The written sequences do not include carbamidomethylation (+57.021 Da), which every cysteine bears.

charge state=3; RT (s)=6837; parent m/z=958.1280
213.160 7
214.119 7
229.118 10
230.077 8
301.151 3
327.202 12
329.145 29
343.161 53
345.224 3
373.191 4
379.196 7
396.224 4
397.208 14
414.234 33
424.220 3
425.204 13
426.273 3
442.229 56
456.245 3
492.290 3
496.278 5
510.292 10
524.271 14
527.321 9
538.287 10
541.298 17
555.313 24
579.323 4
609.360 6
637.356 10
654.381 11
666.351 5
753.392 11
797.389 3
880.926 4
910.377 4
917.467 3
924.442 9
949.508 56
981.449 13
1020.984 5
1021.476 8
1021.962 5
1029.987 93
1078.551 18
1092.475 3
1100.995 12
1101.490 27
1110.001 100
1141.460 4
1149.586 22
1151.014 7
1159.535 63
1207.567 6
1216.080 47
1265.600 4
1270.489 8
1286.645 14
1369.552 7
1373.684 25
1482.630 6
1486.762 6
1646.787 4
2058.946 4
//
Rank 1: IDNVLVCPNSNCISHAEPVSSSFAVR
Confidence in the match: almost certain, 99%
Could also be: -
Elemental formula: C121H194N36O41S2 | Theoretical neutral mass: 2871.3644 Da | Explained intensity: 89% | Backbone bonds with an ion: 21 of 25 | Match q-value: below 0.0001
Assignments: VL internal (213.160), NV internal (214.119), b2 (229.118), DN internal (230.077), NVL internal (327.202), DNV internal (329.145), b3 (343.161), y3 (345.224), LVC internal (373.191), AEPV internal (397.208), a4 (414.234), b4-H2O (424.220), b4-NH3 (425.204), NVLV internal (426.273), b4 (442.229), y4 (492.290), a5 (527.321), b5-NH3 (538.287), b5 (555.313), y5 (579.323), b6-NH3 (637.356), b6 (654.381), y6 (666.351), y7 (753.392), b7-NH3 (797.389), y16++ (880.926), y17++ (924.442), y9 (949.508), y18++ (981.449), y19-H2O++ (1020.984), y19-NH3++ (1021.476), y19++ (1029.987), y10 (1078.551), y20-H2O++ (1100.995), y20-NH3++ (1101.490), y20++ (1110.001), y11 (1149.586), y21-NH3++ (1151.014), y21++ (1159.535), y22-NH3++ (1207.567), y22++ (1216.080), y23++ (1265.600), y12 (1286.645), y13 (1373.684), y14 (1486.762), y15 (1646.787), y19 (2058.946)

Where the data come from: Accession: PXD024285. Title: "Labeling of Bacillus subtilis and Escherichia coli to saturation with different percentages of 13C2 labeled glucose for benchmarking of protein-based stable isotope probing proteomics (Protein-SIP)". The study covers Escherichia coli and Bacillus subtilis subsp. subtilis 6051-HGW. Benchmark for protein-based stable isotope probing: Escherichia coli and Bacillus subtilis pure cultures were grown to saturation labeling with glucose in which 0 to 10% was replaced by single-carbon labeled 13C2 glucose (eight levels, triplicate cultures). Proteomes were measured to test algorithms estimating 13C content of peptides. Sample conditions: strain: K12; material: cells; medium: M9 minimal medium with glucose; treatment: glucose-2-13C labeling; dose: 0% 13C2 glucose (natural abundance). Cleaved with trypsin. The peptide ions were fragmented by HCD; the mass spectrometer was Q Exactive Plus.